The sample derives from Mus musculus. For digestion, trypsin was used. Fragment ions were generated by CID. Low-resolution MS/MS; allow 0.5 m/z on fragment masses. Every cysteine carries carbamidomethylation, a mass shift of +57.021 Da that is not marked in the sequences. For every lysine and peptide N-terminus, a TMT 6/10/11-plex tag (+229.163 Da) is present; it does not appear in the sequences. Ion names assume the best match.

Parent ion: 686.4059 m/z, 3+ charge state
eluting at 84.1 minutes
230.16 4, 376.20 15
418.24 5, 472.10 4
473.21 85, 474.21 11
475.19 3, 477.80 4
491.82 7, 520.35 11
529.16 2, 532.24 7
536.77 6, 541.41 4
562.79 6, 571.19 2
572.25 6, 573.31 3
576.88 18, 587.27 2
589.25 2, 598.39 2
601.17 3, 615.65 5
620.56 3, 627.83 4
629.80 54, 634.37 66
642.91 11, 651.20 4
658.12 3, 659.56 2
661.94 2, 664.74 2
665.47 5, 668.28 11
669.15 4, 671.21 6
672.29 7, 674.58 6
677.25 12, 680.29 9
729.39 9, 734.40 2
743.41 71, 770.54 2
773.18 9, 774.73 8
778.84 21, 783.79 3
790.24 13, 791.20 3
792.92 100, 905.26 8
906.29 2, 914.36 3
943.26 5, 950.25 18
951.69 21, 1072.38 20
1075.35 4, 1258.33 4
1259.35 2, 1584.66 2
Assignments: 376.20 is y1; 473.21 is y2; 572.25 is y3; 790.24 is y4; 905.26 is y5; 1075.35 is y7; 587.27 is b1; 734.40 is b2; 418.24 is b3^2; 491.82 is b4^2; 520.35 is b5^2; 576.88 is b6^2; 634.37 is b7^2; 743.41 is b8^2; 1584.66 is b9; 792.92 is b9^2; 773.18 is y4-NH3; 529.16 is y7-H2O^2; 783.79 is b9-H2O^2; 680.29 is p-H2O^3; 474.21 is y2 iso1; 573.31 is y3 iso1; 791.20 is y4 iso1; 906.29 is y5 iso1
Call: KFTFGLDW(diox)VPK, 0.90
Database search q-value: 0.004
From protein: Ubiquitin carboxyl-terminal hydrolase 5 (Usp5, P56399)
Species: Mus musculus
Neutral mass: 2056.196 Da
Stretches of unproven order: none